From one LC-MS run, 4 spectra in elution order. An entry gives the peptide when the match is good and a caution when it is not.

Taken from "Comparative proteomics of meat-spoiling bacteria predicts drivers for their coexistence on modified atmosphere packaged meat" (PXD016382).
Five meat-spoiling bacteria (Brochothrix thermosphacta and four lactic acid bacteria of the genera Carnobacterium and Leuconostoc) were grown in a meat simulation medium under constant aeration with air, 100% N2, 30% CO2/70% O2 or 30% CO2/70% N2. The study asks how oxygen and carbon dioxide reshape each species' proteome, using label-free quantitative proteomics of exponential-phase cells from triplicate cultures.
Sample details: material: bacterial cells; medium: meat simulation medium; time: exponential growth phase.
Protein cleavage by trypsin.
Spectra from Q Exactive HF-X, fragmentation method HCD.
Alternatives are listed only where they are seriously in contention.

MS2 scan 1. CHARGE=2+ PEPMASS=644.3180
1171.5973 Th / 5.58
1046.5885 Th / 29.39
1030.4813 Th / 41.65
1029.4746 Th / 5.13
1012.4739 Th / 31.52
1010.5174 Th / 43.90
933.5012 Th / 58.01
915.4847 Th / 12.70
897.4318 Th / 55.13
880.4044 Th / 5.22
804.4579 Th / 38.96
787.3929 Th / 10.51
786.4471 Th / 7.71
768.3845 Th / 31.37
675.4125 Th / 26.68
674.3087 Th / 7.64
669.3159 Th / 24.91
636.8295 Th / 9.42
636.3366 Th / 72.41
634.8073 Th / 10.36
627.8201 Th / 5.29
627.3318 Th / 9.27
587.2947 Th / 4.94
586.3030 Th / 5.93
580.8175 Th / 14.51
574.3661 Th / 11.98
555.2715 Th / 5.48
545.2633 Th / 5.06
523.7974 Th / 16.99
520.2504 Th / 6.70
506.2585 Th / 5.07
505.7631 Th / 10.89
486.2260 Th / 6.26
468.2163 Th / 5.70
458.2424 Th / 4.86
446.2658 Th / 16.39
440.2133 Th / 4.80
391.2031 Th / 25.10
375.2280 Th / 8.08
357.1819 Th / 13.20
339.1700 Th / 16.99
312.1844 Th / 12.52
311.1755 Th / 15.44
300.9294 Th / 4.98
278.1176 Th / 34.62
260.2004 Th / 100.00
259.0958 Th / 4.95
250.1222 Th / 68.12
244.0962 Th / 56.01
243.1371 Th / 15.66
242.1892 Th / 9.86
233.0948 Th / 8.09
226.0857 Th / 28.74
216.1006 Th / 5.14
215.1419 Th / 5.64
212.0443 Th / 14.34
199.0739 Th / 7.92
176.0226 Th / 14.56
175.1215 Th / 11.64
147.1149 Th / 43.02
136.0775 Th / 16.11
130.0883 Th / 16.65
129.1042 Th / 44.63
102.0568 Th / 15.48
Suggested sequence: NYLEVNNEHR
Conf.: 99%
Other candidates: n/a
Protein's organism: Carnobacterium maltaromaticum
Peak annotations:
1171.5973 Th / 5.58 <?>
1046.5885 Th / 29.39 <?>
1030.4813 Th / 41.65 <?>
1029.4746 Th / 5.13 <?>
1012.4739 Th / 31.52 <?>
1010.5174 Th / 43.90 <y8>
933.5012 Th / 58.01 <?>
915.4847 Th / 12.70 <?>
897.4318 Th / 55.13 <y7>
880.4044 Th / 5.22 <y7-NH3>
804.4579 Th / 38.96 <?>
787.3929 Th / 10.51 <?>
786.4471 Th / 7.71 <?>
768.3845 Th / 31.37 <y6>
675.4125 Th / 26.68 <?>
674.3087 Th / 7.64 <?>
669.3159 Th / 24.91 <y5>
636.8295 Th / 9.42 <?>
636.3366 Th / 72.41 <?>
634.8073 Th / 10.36 <?>
627.8201 Th / 5.29 <?>
627.3318 Th / 9.27 <?>
587.2947 Th / 4.94 <y9++>
586.3030 Th / 5.93 <?>
580.8175 Th / 14.51 <?>
574.3661 Th / 11.98 <?>
555.2715 Th / 5.48 <y4>
545.2633 Th / 5.06 <?>
523.7974 Th / 16.99 <?>
520.2504 Th / 6.70 <b4>
506.2585 Th / 5.07 <?>
505.7631 Th / 10.89 <y8++>
486.2260 Th / 6.26 <?>
468.2163 Th / 5.70 <?>
458.2424 Th / 4.86 <?>
446.2658 Th / 16.39 <?>
440.2133 Th / 4.80 <y7-H2O++>
391.2031 Th / 25.10 <b3>
375.2280 Th / 8.08 <?>
357.1819 Th / 13.20 <?>
339.1700 Th / 16.99 <?>
312.1844 Th / 12.52 <y2>
311.1755 Th / 15.44 <?>
300.9294 Th / 4.98 <?>
278.1176 Th / 34.62 <b2>
260.2004 Th / 100.00 <?>
259.0958 Th / 4.95 <?>
250.1222 Th / 68.12 <a2>
244.0962 Th / 56.01 <?>
243.1371 Th / 15.66 <?>
242.1892 Th / 9.86 <?>
233.0948 Th / 8.09 <?>
226.0857 Th / 28.74 <?>
216.1006 Th / 5.14 <?>
215.1419 Th / 5.64 <?>
212.0443 Th / 14.34 <?>
199.0739 Th / 7.92 <?>
176.0226 Th / 14.56 <?>
175.1215 Th / 11.64 <y1>
147.1149 Th / 43.02 <?>
136.0775 Th / 16.11 <imm(Y)>
130.0883 Th / 16.65 <?>
129.1042 Th / 44.63 <?>
102.0568 Th / 15.48 <imm(E)>

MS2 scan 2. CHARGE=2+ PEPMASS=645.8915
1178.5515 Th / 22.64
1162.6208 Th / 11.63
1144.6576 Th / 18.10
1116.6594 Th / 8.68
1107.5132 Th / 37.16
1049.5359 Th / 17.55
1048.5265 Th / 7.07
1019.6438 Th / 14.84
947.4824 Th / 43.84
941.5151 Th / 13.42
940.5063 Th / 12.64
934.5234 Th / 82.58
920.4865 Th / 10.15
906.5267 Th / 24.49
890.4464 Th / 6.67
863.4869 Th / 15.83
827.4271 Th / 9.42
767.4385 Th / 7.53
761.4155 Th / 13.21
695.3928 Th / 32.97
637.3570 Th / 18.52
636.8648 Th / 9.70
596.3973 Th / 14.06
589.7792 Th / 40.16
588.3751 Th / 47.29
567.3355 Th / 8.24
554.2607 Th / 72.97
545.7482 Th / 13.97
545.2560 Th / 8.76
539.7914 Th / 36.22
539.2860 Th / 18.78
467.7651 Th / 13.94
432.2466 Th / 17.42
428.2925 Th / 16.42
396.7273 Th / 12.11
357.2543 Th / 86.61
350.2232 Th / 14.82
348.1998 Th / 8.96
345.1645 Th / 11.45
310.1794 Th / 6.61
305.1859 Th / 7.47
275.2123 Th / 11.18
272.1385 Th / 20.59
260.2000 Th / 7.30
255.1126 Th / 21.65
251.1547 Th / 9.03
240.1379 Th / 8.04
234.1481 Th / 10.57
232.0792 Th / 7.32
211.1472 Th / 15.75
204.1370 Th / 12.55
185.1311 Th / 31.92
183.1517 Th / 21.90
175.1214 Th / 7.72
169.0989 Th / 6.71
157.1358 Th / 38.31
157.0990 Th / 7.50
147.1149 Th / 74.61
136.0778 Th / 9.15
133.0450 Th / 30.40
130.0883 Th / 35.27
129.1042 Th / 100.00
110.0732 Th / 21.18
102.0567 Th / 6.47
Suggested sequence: DRPVVQPAAPIK
Conf.: 99%
Other candidates: n/a
Protein's organism: Carnobacterium maltaromaticum
Peak annotations:
1178.5515 Th / 22.64 <?>
1162.6208 Th / 11.63 <?>
1144.6576 Th / 18.10 <b11>
1116.6594 Th / 8.68 <?>
1107.5132 Th / 37.16 <?>
1049.5359 Th / 17.55 <?>
1048.5265 Th / 7.07 <?>
1019.6438 Th / 14.84 <y10>
947.4824 Th / 43.84 <?>
941.5151 Th / 13.42 <?>
940.5063 Th / 12.64 <?>
934.5234 Th / 82.58 <b9>
920.4865 Th / 10.15 <?>
906.5267 Th / 24.49 <a9>
890.4464 Th / 6.67 <?>
863.4869 Th / 15.83 <b8>
827.4271 Th / 9.42 <?>
767.4385 Th / 7.53 <?>
761.4155 Th / 13.21 <?>
695.3928 Th / 32.97 <b6>
637.3570 Th / 18.52 <?>
636.8648 Th / 9.70 <?>
596.3973 Th / 14.06 <?>
589.7792 Th / 40.16 <?>
588.3751 Th / 47.29 <y11++>
567.3355 Th / 8.24 <b5>
554.2607 Th / 72.97 <?>
545.7482 Th / 13.97 <?>
545.2560 Th / 8.76 <?>
539.7914 Th / 36.22 <?>
539.2860 Th / 18.78 <?>
467.7651 Th / 13.94 <b9++>
432.2466 Th / 17.42 <b8++>
428.2925 Th / 16.42 <y4>
396.7273 Th / 12.11 <b7++>
357.2543 Th / 86.61 <y3>
350.2232 Th / 14.82 <?>
348.1998 Th / 8.96 <b6++>
345.1645 Th / 11.45 <?>
310.1794 Th / 6.61 <?>
305.1859 Th / 7.47 <?>
275.2123 Th / 11.18 <?>
272.1385 Th / 20.59 <b2>
260.2000 Th / 7.30 <y2>
255.1126 Th / 21.65 <b2-NH3>
251.1547 Th / 9.03 <?>
240.1379 Th / 8.04 <internal PAA>
234.1481 Th / 10.57 <?>
232.0792 Th / 7.32 <?>
211.1472 Th / 15.75 <?>
204.1370 Th / 12.55 <?>
185.1311 Th / 31.92 <?>
183.1517 Th / 21.90 <?>
175.1214 Th / 7.72 <?>
169.0989 Th / 6.71 <?>
157.1358 Th / 38.31 <?>
157.0990 Th / 7.50 <?>
147.1149 Th / 74.61 <y1>
136.0778 Th / 9.15 <?>
133.0450 Th / 30.40 <?>
130.0883 Th / 35.27 <y1-NH3>
129.1042 Th / 100.00 <y1-H2O>
110.0732 Th / 21.18 <?>
102.0567 Th / 6.47 <?>

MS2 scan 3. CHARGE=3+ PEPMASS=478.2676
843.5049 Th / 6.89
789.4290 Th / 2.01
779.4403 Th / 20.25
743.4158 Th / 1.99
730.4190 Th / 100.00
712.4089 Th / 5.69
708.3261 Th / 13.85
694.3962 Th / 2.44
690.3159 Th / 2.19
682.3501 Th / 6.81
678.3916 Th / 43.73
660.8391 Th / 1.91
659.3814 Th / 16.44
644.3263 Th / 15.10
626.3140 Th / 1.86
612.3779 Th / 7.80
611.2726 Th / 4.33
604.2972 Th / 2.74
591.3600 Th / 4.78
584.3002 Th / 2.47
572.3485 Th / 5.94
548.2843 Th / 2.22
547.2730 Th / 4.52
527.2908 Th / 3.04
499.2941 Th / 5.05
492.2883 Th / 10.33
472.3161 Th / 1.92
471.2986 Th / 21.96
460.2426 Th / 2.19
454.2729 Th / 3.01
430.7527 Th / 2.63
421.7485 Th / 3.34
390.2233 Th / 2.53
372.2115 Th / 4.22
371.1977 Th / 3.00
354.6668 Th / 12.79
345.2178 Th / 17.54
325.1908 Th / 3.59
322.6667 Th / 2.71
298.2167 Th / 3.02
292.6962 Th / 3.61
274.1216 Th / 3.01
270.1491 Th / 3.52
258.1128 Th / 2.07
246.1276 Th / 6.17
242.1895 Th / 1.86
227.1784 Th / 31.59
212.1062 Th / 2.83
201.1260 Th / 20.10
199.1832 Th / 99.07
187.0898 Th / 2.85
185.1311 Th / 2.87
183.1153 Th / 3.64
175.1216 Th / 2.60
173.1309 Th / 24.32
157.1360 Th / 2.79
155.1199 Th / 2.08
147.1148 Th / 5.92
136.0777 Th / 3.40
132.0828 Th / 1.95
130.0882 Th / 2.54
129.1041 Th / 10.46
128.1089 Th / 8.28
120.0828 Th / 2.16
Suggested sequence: IKQEIIPSMM[Oxidation]AR
Conf.: 55%
Other candidates: IKQEIIPSM[Oxidation]MAR, 35%
Protein's organism: Carnobacterium maltaromaticum
Peak annotations (best match):
843.5049 Th / 6.89 <?>
789.4290 Th / 2.01 <?>
779.4403 Th / 20.25 <?>
743.4158 Th / 1.99 <?>
730.4190 Th / 100.00 <?>
712.4089 Th / 5.69 <?>
708.3261 Th / 13.85 <y6>
694.3962 Th / 2.44 <?>
690.3159 Th / 2.19 <y6-H2O>
682.3501 Th / 6.81 <?>
678.3916 Th / 43.73 <?>
660.8391 Th / 1.91 <?>
659.3814 Th / 16.44 <?>
644.3263 Th / 15.10 <y6-CH4SO>
626.3140 Th / 1.86 <?>
612.3779 Th / 7.80 <b5>
611.2726 Th / 4.33 <y5>
604.2972 Th / 2.74 <?>
591.3600 Th / 4.78 <?>
584.3002 Th / 2.47 <?>
572.3485 Th / 5.94 <?>
548.2843 Th / 2.22 <?>
547.2730 Th / 4.52 <y5-CH4SO>
527.2908 Th / 3.04 <?>
499.2941 Th / 5.05 <b4>
492.2883 Th / 10.33 <?>
472.3161 Th / 1.92 <?>
471.2986 Th / 21.96 <a4>
460.2426 Th / 2.19 <y4-CH4SO>
454.2729 Th / 3.01 <?>
430.7527 Th / 2.63 <?>
421.7485 Th / 3.34 <?>
390.2233 Th / 2.53 <?>
372.2115 Th / 4.22 <?>
371.1977 Th / 3.00 <?>
354.6668 Th / 12.79 <y6++>
345.2178 Th / 17.54 <?>
325.1908 Th / 3.59 <?>
322.6667 Th / 2.71 <y6-CH4SO++>
298.2167 Th / 3.02 <?>
292.6962 Th / 3.61 <?>
274.1216 Th / 3.01 <?>
270.1491 Th / 3.52 <?>
258.1128 Th / 2.07 <?>
246.1276 Th / 6.17 <?>
242.1895 Th / 1.86 <b2>
227.1784 Th / 31.59 <?>
212.1062 Th / 2.83 <?>
201.1260 Th / 20.10 <?>
199.1832 Th / 99.07 <?>
187.0898 Th / 2.85 <?>
185.1311 Th / 2.87 <?>
183.1153 Th / 3.64 <?>
175.1216 Th / 2.60 <y1>
173.1309 Th / 24.32 <?>
157.1360 Th / 2.79 <?>
155.1199 Th / 2.08 <?>
147.1148 Th / 5.92 <?>
136.0777 Th / 3.40 <?>
132.0828 Th / 1.95 <?>
130.0882 Th / 2.54 <?>
129.1041 Th / 10.46 <?>
128.1089 Th / 8.28 <?>
120.0828 Th / 2.16 <?>

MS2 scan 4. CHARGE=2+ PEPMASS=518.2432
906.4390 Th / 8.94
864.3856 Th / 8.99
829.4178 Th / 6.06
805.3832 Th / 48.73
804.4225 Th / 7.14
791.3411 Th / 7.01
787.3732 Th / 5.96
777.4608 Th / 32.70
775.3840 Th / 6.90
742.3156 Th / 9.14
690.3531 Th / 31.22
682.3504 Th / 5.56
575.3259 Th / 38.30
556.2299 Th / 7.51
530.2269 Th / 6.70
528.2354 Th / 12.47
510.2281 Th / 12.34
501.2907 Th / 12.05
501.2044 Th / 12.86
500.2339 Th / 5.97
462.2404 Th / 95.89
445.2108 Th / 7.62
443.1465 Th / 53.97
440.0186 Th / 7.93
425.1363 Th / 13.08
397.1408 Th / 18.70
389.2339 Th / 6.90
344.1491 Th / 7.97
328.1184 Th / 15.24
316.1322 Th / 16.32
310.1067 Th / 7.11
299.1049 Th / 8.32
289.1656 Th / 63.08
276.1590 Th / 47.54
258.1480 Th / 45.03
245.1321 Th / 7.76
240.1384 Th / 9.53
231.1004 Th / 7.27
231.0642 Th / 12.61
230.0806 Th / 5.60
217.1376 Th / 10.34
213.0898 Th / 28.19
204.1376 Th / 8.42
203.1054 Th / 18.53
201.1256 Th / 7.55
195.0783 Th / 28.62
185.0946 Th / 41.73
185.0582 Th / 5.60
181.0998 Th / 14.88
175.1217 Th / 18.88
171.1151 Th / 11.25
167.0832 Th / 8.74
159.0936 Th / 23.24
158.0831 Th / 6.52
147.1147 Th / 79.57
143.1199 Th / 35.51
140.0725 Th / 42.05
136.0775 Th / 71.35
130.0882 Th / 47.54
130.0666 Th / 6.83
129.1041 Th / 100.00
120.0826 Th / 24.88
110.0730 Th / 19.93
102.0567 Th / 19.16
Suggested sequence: ETDDIWEK
Conf.: 99%
Other candidates: n/a
Peak annotations:
906.4390 Th / 8.94 <y7>
864.3856 Th / 8.99 <?>
829.4178 Th / 6.06 <?>
805.3832 Th / 48.73 <y6>
804.4225 Th / 7.14 <?>
791.3411 Th / 7.01 <?>
787.3732 Th / 5.96 <y6-H2O>
777.4608 Th / 32.70 <?>
775.3840 Th / 6.90 <?>
742.3156 Th / 9.14 <b6-H2O>
690.3531 Th / 31.22 <y5>
682.3504 Th / 5.56 <?>
575.3259 Th / 38.30 <y4>
556.2299 Th / 7.51 <b5-H2O>
530.2269 Th / 6.70 <?>
528.2354 Th / 12.47 <?>
510.2281 Th / 12.34 <?>
501.2907 Th / 12.05 <?>
501.2044 Th / 12.86 <?>
500.2339 Th / 5.97 <?>
462.2404 Th / 95.89 <y3>
445.2108 Th / 7.62 <y3-NH3>
443.1465 Th / 53.97 <b4-H2O>
440.0186 Th / 7.93 <?>
425.1363 Th / 13.08 <?>
397.1408 Th / 18.70 <?>
389.2339 Th / 6.90 <?>
344.1491 Th / 7.97 <internal DDI>
328.1184 Th / 15.24 <b3-H2O>
316.1322 Th / 16.32 <internal WE>
310.1067 Th / 7.11 <?>
299.1049 Th / 8.32 <?>
289.1656 Th / 63.08 <?>
276.1590 Th / 47.54 <y2>
258.1480 Th / 45.03 <y2-H2O>
245.1321 Th / 7.76 <?>
240.1384 Th / 9.53 <?>
231.1004 Th / 7.27 <b2>
231.0642 Th / 12.61 <internal DD>
230.0806 Th / 5.60 <?>
217.1376 Th / 10.34 <?>
213.0898 Th / 28.19 <b2-H2O>
204.1376 Th / 8.42 <?>
203.1054 Th / 18.53 <a2>
201.1256 Th / 7.55 <?>
195.0783 Th / 28.62 <?>
185.0946 Th / 41.73 <?>
185.0582 Th / 5.60 <?>
181.0998 Th / 14.88 <?>
175.1217 Th / 18.88 <?>
171.1151 Th / 11.25 <?>
167.0832 Th / 8.74 <?>
159.0936 Th / 23.24 <imm(W)>
158.0831 Th / 6.52 <?>
147.1147 Th / 79.57 <y1>
143.1199 Th / 35.51 <?>
140.0725 Th / 42.05 <?>
136.0775 Th / 71.35 <?>
130.0882 Th / 47.54 <y1-NH3>
130.0666 Th / 6.83 <?>
129.1041 Th / 100.00 <y1-H2O>
120.0826 Th / 24.88 <?>
110.0730 Th / 19.93 <?>
102.0567 Th / 19.16 <a1>